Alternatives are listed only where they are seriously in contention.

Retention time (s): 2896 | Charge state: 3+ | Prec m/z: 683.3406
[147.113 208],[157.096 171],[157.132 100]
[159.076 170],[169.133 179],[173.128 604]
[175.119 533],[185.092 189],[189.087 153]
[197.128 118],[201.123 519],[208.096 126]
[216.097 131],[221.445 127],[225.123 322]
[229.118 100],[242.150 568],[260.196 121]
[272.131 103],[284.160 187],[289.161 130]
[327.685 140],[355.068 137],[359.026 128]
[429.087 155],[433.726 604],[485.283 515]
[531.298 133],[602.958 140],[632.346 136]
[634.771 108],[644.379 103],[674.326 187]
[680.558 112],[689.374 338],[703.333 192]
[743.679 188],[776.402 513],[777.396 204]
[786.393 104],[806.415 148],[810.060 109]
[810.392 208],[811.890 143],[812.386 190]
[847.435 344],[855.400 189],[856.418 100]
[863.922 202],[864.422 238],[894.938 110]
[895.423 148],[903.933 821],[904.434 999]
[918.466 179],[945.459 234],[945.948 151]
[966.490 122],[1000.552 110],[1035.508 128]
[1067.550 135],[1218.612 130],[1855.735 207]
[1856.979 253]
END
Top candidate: LQPSSTSESMDQLLNKNR (very high, 99%)
Modifications: none; Elemental formula: C83H142N26O32S; Theoretical neutral mass: 2047.0004 Da; Precursor mass error: -0.2 ppm; Intensity explained: 35%; Source protein: Ataxin-2 (ATXN2, Q99700); Location: 806-823; Protein's organism: Homo sapiens; Observed mass: 2047.000 Da
Annotated peaks: 904.434 y16^2+ iso1 | 903.933 y16^2+ | 242.150 b2 | 175.119 y1 | 225.123 b2-17 | 812.386 b8-18 | 855.400 y15^2+ | 674.326 y11^2+ | 895.423 y16-17^2+ | 811.890 y14^2+ | 602.958 y16^3+ | 531.298 y4 | 1218.612 y10 | 289.161 y2 | 894.938 y16-18^2+ | 1000.552 y8 | 272.131 y2-17 | 644.379 y5

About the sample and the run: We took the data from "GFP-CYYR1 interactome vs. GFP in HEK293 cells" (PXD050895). The sample under study is from Homo sapiens. Conditions of this sample: strain: HEK293; material: cell lysate; extract: GFP-Trap affinity pull-down. Digestion protease: trypsin. The peptide ions were fragmented by HCD; the mass spectrometer was Q Exactive HF-X.